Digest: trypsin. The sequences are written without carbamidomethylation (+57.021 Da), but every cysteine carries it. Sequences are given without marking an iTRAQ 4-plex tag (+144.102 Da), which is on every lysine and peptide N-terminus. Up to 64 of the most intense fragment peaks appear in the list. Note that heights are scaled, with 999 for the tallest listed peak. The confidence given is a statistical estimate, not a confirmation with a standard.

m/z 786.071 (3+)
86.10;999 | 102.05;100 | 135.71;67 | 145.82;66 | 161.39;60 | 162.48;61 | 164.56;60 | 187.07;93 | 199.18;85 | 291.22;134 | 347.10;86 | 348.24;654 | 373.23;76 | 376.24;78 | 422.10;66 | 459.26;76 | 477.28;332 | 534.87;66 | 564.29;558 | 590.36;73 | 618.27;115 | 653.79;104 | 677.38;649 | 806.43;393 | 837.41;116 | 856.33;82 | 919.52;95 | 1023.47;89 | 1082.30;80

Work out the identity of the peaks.
86.10 immonium L/I, 102.05 immonium E, 187.07 internal GE, 291.22 y_1, 347.10 internal CGE, 348.24 y_2, 459.26 y_3-18, 477.28 y_3, 564.29 b_5, 590.36 y_4, 677.38 b_6, 806.43 y_6, 837.41 b_7, 919.52 y_7, 1023.47 b_9

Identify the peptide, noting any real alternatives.
GAGAYICGEETALIESIEGK (confidence 0.99)

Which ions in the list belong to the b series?
b5, b6, b7 and b9.